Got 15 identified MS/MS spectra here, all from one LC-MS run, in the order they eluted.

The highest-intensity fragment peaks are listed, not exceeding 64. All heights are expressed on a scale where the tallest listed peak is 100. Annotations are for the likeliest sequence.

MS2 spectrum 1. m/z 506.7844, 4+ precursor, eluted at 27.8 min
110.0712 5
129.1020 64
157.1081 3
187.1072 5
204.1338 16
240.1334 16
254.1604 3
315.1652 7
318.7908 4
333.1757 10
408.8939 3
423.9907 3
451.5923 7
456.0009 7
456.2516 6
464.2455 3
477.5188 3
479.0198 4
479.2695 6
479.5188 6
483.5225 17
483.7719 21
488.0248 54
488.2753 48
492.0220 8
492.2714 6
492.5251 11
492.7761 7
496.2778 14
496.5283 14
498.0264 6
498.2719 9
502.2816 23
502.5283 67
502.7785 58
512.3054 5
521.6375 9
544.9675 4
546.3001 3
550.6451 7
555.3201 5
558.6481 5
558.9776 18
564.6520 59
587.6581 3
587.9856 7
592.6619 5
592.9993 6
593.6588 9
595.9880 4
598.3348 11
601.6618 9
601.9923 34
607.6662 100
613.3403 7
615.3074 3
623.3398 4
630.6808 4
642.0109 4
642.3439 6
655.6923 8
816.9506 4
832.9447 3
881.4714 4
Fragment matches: 204.1338 -> y2, 333.1757 -> y3, 623.3398 -> y15+++, 254.1604 -> b2, 408.8939 -> b9+++, 451.5923 -> b10+++, 521.6375 -> b12+++, 564.6520 -> b13+++, 607.6662 -> b14+++, 187.1072 -> y2-NH3, 315.1652 -> y3-H2O, 502.2816 -> parent-H2O++++, 502.5283 -> parent-NH3++++, 502.7785 -> parent-NH3++++ isotope
Best candidate: RPPRERRFEKPLEEKG - 0.99
Elemental formula: C88H146N30O25
Theoretical neutral mass: 2023.1075 Da
Share of listed intensity explained: 42%
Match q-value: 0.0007

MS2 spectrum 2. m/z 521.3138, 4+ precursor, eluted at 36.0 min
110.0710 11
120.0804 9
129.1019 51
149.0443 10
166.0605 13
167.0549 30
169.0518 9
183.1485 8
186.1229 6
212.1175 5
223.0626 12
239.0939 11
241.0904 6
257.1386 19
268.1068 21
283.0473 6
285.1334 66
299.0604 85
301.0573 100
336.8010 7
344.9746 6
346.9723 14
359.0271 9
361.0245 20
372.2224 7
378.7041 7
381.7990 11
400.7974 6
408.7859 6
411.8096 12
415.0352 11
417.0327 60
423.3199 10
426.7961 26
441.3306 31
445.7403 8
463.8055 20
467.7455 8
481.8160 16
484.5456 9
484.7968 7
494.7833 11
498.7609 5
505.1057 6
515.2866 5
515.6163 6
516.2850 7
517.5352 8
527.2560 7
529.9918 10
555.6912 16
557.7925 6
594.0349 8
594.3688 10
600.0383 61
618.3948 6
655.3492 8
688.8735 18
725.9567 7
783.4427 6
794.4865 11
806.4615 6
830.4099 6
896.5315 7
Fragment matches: 527.2560 -> y5, 655.3492 -> y6, 783.4427 -> y7, 896.5315 -> y8, 618.3948 -> y11++, 725.9567 -> y13++, 794.4865 -> y14++, 529.9918 -> y14+++, 600.0383 -> y16+++, 484.5456 -> y17++++, 285.1334 -> b2, 257.1386 -> a2, 110.0710 -> imm. H, 120.0804 -> imm. F, 484.7968 -> y17++++ isotope
Best candidate: FHPLHSKIIIIKKGHAKD - 0.90
Elemental formula: C98H160N28O22
Theoretical neutral mass: 2081.2262 Da
Share of listed intensity explained: 24%
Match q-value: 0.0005

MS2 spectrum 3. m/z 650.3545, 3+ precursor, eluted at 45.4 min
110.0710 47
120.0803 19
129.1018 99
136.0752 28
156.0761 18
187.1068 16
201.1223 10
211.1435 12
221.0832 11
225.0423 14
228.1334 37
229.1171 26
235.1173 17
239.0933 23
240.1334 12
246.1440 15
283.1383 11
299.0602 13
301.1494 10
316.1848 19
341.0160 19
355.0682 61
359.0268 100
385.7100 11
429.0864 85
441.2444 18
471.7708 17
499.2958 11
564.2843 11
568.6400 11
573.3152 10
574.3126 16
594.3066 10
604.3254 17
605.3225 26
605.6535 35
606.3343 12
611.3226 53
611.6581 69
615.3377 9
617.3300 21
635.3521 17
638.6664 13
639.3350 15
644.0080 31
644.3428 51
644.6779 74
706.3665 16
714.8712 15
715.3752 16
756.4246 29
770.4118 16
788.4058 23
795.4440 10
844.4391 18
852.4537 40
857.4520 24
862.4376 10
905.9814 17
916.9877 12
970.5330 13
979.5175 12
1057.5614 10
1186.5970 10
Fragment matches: 246.1440 -> y2, 635.3521 -> y5, 979.5175 -> y8, 301.1494 -> b3, 770.4118 -> b7, 385.7100 -> b7++, 857.4520 -> b8, 970.5330 -> b9, 1057.5614 -> b10, 1186.5970 -> b11, 714.8712 -> b13++, 788.4058 -> b14++, 852.4537 -> b15++, 228.1334 -> y2-H2O, 229.1171 -> y2-NH3, 283.1383 -> b3-H2O, 706.3665 -> b13-NH3++, 644.3428 -> parent-H2O+++, 644.6779 -> parent-NH3+++, 499.2958 -> internal KDRV, 120.0803 -> imm. F, 715.3752 -> b13++ isotope
Best candidate: DGKDRVVSLSEKNFKQV - 0.99
Elemental formula: C84H141N25O28
Theoretical neutral mass: 1948.0378 Da
Share of listed intensity explained: 30%
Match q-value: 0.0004

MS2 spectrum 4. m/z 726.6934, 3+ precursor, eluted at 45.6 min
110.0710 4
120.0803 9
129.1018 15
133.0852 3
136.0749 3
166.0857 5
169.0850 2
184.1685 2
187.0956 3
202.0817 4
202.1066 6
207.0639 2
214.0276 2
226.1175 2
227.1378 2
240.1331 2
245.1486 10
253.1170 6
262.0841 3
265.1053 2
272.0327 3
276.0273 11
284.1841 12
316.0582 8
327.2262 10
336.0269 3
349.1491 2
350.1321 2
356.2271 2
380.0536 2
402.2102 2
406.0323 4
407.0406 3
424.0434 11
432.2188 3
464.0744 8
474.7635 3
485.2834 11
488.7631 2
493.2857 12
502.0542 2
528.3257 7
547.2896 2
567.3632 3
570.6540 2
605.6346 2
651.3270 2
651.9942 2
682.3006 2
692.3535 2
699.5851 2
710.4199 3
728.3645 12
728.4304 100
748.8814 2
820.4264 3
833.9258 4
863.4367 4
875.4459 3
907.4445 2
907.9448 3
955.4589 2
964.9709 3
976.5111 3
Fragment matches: 166.0857 -> y1, 253.1170 -> y2, 356.2271 -> b3, 493.2857 -> b4, 863.4367 -> b8, 432.2188 -> b8++, 976.5111 -> b9, 488.7631 -> b9++, 349.1491 -> y3-H2O, 350.1321 -> y3-NH3, 240.1331 -> b2-NH3, 120.0803 -> b2-H2O++, 110.0710 -> imm. H
Best candidate: KQVHPDTGISSKAMSIMNSF - 0.90
Elemental formula: C93H152N26O30S2
Theoretical neutral mass: 2177.0609 Da
Share of listed intensity explained: 15%
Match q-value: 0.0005

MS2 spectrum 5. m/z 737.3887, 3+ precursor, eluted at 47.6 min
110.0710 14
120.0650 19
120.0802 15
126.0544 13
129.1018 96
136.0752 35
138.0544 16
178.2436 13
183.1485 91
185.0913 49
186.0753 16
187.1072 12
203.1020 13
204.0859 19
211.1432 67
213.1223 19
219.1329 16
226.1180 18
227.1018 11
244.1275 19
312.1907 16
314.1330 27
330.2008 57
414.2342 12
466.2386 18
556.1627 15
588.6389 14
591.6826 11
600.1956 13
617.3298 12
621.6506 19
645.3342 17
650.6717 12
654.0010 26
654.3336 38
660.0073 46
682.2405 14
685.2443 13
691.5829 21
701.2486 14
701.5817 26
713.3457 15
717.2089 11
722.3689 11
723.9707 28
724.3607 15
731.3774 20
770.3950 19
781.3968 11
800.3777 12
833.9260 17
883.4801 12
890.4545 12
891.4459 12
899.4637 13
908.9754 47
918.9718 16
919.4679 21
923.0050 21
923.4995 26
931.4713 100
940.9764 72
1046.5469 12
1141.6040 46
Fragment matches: 120.0650 -> y1, 330.2008 -> y3, 414.2342 -> b4, 770.3950 -> b7, 883.4801 -> b8, 890.4545 -> b15++, 940.9764 -> b16++, 312.1907 -> y3-H2O, 187.1072 -> a2, 731.3774 -> parent-H2O+++, 136.0752 -> imm. Y
Best candidate: VDKANLEIM(+15.99)TKRSNYTPIT - 0.90
Elemental formula: C95H160N26O32S
Theoretical neutral mass: 2209.1413 Da
Share of listed intensity explained: 18%
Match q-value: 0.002

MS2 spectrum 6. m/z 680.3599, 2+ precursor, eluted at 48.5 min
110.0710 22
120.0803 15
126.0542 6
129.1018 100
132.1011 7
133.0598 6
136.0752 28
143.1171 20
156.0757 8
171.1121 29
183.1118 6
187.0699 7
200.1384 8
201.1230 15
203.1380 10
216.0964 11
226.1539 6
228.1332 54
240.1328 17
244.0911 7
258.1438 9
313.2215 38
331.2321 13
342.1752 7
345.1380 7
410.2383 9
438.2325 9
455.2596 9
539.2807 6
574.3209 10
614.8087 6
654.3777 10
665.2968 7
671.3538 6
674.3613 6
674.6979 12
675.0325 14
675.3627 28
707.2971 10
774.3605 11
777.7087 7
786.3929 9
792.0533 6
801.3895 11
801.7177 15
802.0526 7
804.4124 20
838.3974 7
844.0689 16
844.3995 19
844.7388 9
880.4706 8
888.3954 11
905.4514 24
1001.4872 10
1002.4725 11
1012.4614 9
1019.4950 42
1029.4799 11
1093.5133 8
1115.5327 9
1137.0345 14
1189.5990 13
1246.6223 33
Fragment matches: 132.1011 -> y1, 203.1380 -> y2, 331.2321 -> y3, 574.3209 -> y5, 675.3627 -> y6, 804.4124 -> y7, 905.4514 -> y8, 1019.4950 -> y9, 1189.5990 -> y11, 1246.6223 -> y12, 171.1121 -> b2, 228.1332 -> b3, 455.2596 -> b5, 786.3929 -> b8, 1029.4799 -> b10, 614.8087 -> b12++, 313.2215 -> y3-H2O, 1001.4872 -> y9-H2O, 1002.4725 -> y9-NH3, 438.2325 -> b5-NH3, 539.2807 -> b6-NH3, 1012.4614 -> b10-NH3, 143.1171 -> a2, 200.1384 -> a3, 671.3538 -> parent-H2O++, 216.0964 -> internal NT, 240.1328 -> internal EK-H2O, 244.0911 -> internal NE, 258.1438 -> internal EK, 342.1752 -> internal GGLN, 345.1380 -> internal NTE
Best candidate: IGGLNTETNEKAL - 0.99
Elemental formula: C57H98N16O22
Theoretical neutral mass: 1358.7042 Da
Share of listed intensity explained: 53%
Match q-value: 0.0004

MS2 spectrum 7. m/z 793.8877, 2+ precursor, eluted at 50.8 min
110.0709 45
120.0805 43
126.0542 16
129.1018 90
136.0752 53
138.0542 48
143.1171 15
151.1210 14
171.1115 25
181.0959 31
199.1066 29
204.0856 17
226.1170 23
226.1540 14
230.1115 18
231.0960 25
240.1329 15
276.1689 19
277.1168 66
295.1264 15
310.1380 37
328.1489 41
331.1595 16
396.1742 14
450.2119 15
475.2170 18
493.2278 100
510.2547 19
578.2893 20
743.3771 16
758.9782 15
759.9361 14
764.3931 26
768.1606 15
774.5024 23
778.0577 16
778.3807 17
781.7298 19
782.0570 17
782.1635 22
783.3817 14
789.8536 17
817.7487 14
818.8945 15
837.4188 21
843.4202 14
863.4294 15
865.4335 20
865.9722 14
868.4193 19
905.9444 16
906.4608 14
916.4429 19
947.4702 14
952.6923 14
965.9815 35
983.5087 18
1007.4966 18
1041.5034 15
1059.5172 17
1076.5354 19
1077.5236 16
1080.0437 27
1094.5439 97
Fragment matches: 295.1264 -> y2, 396.1742 -> y3, 493.2278 -> y4, 276.1689 -> b2, 578.2893 -> b6, 764.3931 -> b8, 865.4335 -> b9, 1094.5439 -> b11, 277.1168 -> y2-H2O, 475.2170 -> y4-H2O, 1076.5354 -> b11-H2O, 1077.5236 -> b11-NH3, 310.1380 -> internal PTE-H2O, 328.1489 -> internal PTE, 331.1595 -> internal TTQ, 120.0805 -> imm. F
Best candidate: FKSSGASVTTQPTEF - 0.99
Elemental formula: C70H107N17O25
Theoretical neutral mass: 1585.7624 Da
Share of listed intensity explained: 35%
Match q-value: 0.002

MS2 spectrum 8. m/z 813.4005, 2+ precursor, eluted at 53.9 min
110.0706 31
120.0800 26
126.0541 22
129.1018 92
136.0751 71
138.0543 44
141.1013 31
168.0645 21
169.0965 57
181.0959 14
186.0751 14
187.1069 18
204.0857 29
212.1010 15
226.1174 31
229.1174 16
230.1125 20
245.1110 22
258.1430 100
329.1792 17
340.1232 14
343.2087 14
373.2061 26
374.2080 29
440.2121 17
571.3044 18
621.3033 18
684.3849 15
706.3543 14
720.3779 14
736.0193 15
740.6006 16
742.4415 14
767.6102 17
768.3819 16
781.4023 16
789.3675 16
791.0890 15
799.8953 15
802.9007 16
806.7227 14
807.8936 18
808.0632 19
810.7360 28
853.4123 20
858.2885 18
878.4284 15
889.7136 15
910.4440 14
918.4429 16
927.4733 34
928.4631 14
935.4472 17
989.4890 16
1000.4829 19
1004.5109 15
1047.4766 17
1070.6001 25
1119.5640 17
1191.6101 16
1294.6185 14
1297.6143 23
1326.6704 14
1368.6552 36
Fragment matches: 258.1430 -> y3, 329.1792 -> y4, 571.3044 -> b5, 684.3849 -> b6, 927.4733 -> b8, 1297.6143 -> b12, 1368.6552 -> b13, 226.1174 -> b2-H2O, 440.2121 -> b4-H2O, 781.4023 -> b7-NH3, 910.4440 -> b8-NH3
Best candidate: KDDVILNEPSADAPAA - 0.90
Elemental formula: C69H112N18O27
Theoretical neutral mass: 1624.7944 Da
Share of listed intensity explained: 22%
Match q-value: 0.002

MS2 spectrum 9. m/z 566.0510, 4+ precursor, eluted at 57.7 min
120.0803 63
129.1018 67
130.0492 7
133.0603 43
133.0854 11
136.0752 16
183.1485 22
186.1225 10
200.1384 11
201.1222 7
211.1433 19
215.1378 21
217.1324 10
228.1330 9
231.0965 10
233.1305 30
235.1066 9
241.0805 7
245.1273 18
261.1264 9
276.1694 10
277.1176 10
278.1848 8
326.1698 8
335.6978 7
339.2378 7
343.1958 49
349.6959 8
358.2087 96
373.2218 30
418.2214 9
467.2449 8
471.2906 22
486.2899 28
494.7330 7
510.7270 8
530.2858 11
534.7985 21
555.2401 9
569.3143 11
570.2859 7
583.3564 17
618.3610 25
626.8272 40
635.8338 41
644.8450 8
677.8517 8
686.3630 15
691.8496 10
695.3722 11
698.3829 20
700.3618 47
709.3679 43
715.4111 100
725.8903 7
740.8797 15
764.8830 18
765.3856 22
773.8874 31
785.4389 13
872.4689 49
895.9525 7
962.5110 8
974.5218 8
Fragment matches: 133.0603 -> y1, 343.1958 -> y3, 471.2906 -> y4, 618.3610 -> y5, 715.4111 -> y6, 358.2087 -> y6++, 635.8338 -> b11++, 709.3679 -> b12++, 773.8874 -> b13++, 895.9525 -> b15++, 228.1330 -> y2-H2O, 326.1698 -> y3-NH3, 698.3829 -> y6-NH3, 349.6959 -> y6-NH3++, 241.0805 -> b2-H2O, 555.2401 -> b5-H2O, 569.3143 -> b10-H2O++, 626.8272 -> b11-H2O++, 700.3618 -> b12-H2O++, 764.8830 -> b13-H2O++, 231.0965 -> a2, 183.1485 -> internal PI-CO, 186.1225 -> internal GK, 211.1433 -> internal PI, 217.1324 -> internal PF-CO, 245.1273 -> internal PF, 276.1694 -> internal FK, 277.1176 -> internal FE, 339.2378 -> internal KPI, 373.2218 -> internal PFK, 583.3564 -> internal PFKPI, 120.0803 -> imm. F, 765.3856 -> b13-H2O++ isotope
Best candidate: EEGKEKKVNIDFEPFKPIN - 0.90
Elemental formula: C103H161N25O32
Theoretical neutral mass: 2260.1739 Da
Share of listed intensity explained: 66%
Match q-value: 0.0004

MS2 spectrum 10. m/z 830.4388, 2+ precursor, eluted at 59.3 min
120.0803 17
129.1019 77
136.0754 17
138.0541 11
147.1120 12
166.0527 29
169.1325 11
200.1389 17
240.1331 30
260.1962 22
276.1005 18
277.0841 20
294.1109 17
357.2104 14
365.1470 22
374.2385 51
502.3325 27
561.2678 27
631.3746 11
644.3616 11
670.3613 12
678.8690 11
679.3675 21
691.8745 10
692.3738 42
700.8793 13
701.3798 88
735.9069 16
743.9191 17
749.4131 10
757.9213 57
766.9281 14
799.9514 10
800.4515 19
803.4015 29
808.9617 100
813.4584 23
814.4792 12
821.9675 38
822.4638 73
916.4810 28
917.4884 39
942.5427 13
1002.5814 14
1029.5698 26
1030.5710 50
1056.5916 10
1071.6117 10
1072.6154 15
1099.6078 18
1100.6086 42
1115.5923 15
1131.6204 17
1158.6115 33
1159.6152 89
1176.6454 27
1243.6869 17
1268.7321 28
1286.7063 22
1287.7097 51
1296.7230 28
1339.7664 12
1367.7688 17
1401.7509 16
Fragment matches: 166.0527 -> y1, 294.1109 -> y2, 365.1470 -> y3, 561.2678 -> y5, 1099.6078 -> b10, 276.1005 -> y2-H2O, 277.0841 -> y2-NH3, 1071.6117 -> a10
Best candidate: SETRILLQGTPVAQM(+15.99) - 0.90
Elemental formula: C70H122N20O24S
Theoretical neutral mass: 1658.8662 Da
Share of listed intensity explained: 9%
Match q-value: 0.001
Likely also present: TPTRFAEIIEKNLK/2 at m/z 830.47, with 147.1120 -> y1, 260.1962 -> y2, 374.2385 -> y3, 502.3325 -> y4, 631.3746 -> y5, 803.4015 -> b7, 916.4810 -> b8, 1029.5698 -> b9, 1158.6115 -> b10, 1286.7063 -> b11

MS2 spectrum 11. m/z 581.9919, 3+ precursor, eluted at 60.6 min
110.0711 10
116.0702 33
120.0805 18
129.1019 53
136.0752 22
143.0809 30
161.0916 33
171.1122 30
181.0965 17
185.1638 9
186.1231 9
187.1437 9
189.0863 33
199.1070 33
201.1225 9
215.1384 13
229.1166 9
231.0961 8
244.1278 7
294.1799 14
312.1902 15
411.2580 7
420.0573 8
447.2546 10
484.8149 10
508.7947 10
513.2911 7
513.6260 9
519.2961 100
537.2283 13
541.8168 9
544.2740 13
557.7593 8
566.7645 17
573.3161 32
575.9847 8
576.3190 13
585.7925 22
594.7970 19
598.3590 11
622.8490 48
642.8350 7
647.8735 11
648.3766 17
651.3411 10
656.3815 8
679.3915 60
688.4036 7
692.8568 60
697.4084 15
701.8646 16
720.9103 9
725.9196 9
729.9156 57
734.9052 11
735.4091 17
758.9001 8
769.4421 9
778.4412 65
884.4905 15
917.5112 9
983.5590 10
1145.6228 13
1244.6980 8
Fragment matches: 447.2546 -> y5, 917.5112 -> y9, 508.7947 -> y10++, 1145.6228 -> y11, 573.3161 -> y11++, 1244.6980 -> y12, 622.8490 -> y12++, 679.3915 -> y13++, 729.9156 -> y14++, 778.4412 -> y15++, 519.2961 -> y15+++, 189.0863 -> b2, 244.1278 -> y3-H2O, 720.9103 -> y14-H2O++, 769.4421 -> y15-H2O++, 161.0916 -> a2, 575.9847 -> parent-H2O+++, 576.3190 -> parent-NH3+++, 294.1799 -> internal PTL-H2O, 312.1902 -> internal PTL, 411.2580 -> internal PTLV
Best candidate: STPTLVEVSRNLGKVGS - 0.99
Elemental formula: C74H130N22O26
Theoretical neutral mass: 1742.9527 Da
Share of listed intensity explained: 45%
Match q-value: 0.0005

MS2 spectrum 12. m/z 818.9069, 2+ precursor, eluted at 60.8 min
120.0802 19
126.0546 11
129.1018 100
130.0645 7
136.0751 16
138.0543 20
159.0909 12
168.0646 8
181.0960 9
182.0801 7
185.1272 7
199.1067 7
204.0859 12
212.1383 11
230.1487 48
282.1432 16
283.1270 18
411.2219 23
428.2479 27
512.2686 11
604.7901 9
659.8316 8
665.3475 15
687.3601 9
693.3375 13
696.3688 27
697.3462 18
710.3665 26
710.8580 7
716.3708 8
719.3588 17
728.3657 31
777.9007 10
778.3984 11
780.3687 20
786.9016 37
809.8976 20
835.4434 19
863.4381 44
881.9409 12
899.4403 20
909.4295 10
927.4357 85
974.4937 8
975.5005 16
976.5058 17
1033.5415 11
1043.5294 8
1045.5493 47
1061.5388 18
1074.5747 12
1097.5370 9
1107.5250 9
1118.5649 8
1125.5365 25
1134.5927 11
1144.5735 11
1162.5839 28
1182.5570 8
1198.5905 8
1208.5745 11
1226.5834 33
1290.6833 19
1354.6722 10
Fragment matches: 182.0801 -> y1, 283.1270 -> y2, 411.2219 -> y3, 512.2686 -> y4, 710.3665 -> y6, 693.3375 -> b5, 780.3687 -> b6, 927.4357 -> b7, 1125.5365 -> b9, 1226.5834 -> b10, 1354.6722 -> b11, 728.3657 -> b12++, 716.3708 -> b6-CH4SO, 863.4381 -> b7-CH4SO, 909.4295 -> b7-H2O, 1061.5388 -> b9-CH4SO, 1107.5250 -> b9-H2O, 1162.5839 -> b10-CH4SO, 1208.5745 -> b10-H2O, 604.7901 -> b10-H2O++, 1290.6833 -> b11-CH4SO, 719.3588 -> b12-H2O++, 899.4403 -> a7, 1097.5370 -> a9, 1198.5905 -> a10, 786.9016 -> parent-CH4SO++, 809.8976 -> parent-H2O++, 428.2479 -> internal PTTK, 120.0802 -> imm. F, 136.0751 -> imm. Y
Best candidate: ERM(+15.99)FLSFPTTKTY - 0.99
Elemental formula: C75H113N17O22S
Theoretical neutral mass: 1635.7967 Da
Share of listed intensity explained: 53%
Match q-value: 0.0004

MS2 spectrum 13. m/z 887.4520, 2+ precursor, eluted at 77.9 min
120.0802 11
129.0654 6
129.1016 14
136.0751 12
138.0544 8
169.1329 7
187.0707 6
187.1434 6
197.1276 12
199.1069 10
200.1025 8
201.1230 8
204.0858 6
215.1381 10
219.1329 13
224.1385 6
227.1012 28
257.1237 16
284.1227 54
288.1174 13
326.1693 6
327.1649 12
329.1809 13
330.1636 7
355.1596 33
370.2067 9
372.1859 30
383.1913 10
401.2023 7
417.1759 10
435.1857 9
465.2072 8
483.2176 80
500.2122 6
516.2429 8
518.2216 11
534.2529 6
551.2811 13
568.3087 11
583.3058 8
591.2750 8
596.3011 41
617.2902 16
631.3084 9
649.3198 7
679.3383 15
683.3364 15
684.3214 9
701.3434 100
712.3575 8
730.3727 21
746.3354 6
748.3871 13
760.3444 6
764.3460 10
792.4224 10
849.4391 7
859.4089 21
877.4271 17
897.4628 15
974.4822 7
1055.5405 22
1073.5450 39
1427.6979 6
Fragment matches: 219.1329 -> y2, 701.3434 -> y7, 897.4628 -> y9, 215.1381 -> b2, 401.2023 -> b4, 649.3198 -> b6, 748.3871 -> b7, 877.4271 -> b8, 974.4822 -> b9, 1073.5450 -> b10, 1427.6979 -> b14, 201.1230 -> y2-H2O, 329.1809 -> y3-H2O, 330.1636 -> y3-NH3, 683.3364 -> y7-H2O, 684.3214 -> y7-NH3, 197.1276 -> b2-H2O, 383.1913 -> b4-H2O, 631.3084 -> b6-H2O, 730.3727 -> b7-H2O, 859.4089 -> b8-H2O, 1055.5405 -> b10-H2O, 187.1434 -> a2, 129.0654 -> internal GA, 187.0707 -> internal GE, 199.1069 -> internal EP-CO, 200.1025 -> internal AQ, 227.1012 -> internal EP, 257.1237 -> internal GAQ, 284.1227 -> internal PEG, 288.1174 -> internal TGE, 326.1693 -> internal VEP, 355.1596 -> internal PEGA, 370.2067 -> internal GAQL, 435.1857 -> internal TGEF, 483.2176 -> internal PEGAQ, 551.2811 -> internal PVPEGA, 596.3011 -> internal PEGAQL, 120.0802 -> imm. F
Best candidate: LTGEFTVEPVPEGAQLS - 0.99
Elemental formula: C79H124N18O28
Theoretical neutral mass: 1772.8832 Da
Share of listed intensity explained: 75%
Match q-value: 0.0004

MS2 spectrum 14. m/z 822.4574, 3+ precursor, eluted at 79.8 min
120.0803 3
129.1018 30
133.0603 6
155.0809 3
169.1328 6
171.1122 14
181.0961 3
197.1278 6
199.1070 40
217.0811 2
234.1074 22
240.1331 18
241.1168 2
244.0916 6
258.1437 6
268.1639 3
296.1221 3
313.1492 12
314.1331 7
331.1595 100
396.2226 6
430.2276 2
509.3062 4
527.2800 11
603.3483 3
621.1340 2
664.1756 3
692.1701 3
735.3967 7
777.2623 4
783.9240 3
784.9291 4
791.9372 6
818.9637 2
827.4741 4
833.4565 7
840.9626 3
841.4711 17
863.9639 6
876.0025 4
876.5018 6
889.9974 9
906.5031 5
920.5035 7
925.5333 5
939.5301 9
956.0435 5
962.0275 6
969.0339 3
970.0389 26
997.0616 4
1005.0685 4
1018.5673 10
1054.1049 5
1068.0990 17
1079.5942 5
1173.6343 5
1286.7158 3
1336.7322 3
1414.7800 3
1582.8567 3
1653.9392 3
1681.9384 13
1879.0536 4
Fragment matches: 133.0603 -> y1, 234.1074 -> y2, 331.1595 -> y3, 430.2276 -> y4, 527.2800 -> y5, 258.1437 -> b2, 1336.7322 -> b11, 863.9639 -> b14++, 920.5035 -> b15++, 970.0389 -> b16++, 1018.5673 -> b17++, 1068.0990 -> b18++, 217.0811 -> y2-NH3, 313.1492 -> y3-H2O, 314.1331 -> y3-NH3, 962.0275 -> y16-H2O++, 240.1331 -> b2-H2O, 241.1168 -> b2-NH3, 155.0809 -> internal PG, 169.1328 -> internal VP-CO, 171.1122 -> internal GL, 181.0961 -> internal PT-H2O, 197.1278 -> internal VP, 199.1070 -> internal PT, 268.1639 -> internal PGL, 396.2226 -> internal PGLQ, 509.3062 -> internal PGLQI, 120.0803 -> imm. F
Best candidate: KEPGLQIWRVEKFDLVPVPTN - 0.90
Elemental formula: C115H181N29O31
Theoretical neutral mass: 2464.3478 Da
Share of listed intensity explained: 63%
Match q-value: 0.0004

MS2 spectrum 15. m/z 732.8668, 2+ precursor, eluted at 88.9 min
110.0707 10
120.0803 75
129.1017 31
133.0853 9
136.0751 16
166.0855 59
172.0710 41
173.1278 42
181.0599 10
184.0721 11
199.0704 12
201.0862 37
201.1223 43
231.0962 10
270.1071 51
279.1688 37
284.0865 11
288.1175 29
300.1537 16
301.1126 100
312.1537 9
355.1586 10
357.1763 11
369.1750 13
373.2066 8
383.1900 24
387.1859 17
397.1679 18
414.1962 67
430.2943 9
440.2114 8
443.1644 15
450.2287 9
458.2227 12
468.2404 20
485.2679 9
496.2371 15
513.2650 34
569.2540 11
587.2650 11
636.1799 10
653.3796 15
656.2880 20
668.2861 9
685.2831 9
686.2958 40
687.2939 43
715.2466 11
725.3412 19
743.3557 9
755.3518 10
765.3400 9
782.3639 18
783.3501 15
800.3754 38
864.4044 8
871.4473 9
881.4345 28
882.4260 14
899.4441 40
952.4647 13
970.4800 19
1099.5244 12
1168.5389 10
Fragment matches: 166.0855 -> y1, 279.1688 -> y2, 952.4647 -> y9, 172.0710 -> b2, 301.1126 -> b3, 414.1962 -> b4, 513.2650 -> b5, 743.3557 -> b7, 800.3754 -> b8, 899.4441 -> b9, 970.4800 -> b10, 1099.5244 -> b11, 284.0865 -> b3-NH3, 397.1679 -> b4-NH3, 496.2371 -> b5-NH3, 725.3412 -> b7-H2O, 782.3639 -> b8-H2O, 783.3501 -> b8-NH3, 881.4345 -> b9-H2O, 1168.5389 -> b12-H2O, 485.2679 -> a5, 871.4473 -> a9, 173.1278 -> internal VT-CO, 201.0862 -> internal AE, 201.1223 -> internal VT, 231.0962 -> internal TE, 270.1071 -> internal TEG-H2O, 288.1175 -> internal TEG, 300.1537 -> internal GEL, 357.1763 -> internal EGVA, 387.1859 -> internal VTEG, 120.0803 -> imm. F
Best candidate: NGELVTEGVAESLF - 0.99
Elemental formula: C64H101N15O24
Theoretical neutral mass: 1463.7144 Da
Share of listed intensity explained: 68%
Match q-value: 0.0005

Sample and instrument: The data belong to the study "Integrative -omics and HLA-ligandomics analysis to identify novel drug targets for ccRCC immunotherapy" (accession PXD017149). Sample: Homo sapiens. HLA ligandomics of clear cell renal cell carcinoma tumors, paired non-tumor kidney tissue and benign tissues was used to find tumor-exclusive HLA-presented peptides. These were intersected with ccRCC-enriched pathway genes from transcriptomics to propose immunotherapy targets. No protease was added before measurement. Spectra were recorded on LTQ Orbitrap using HCD fragmentation.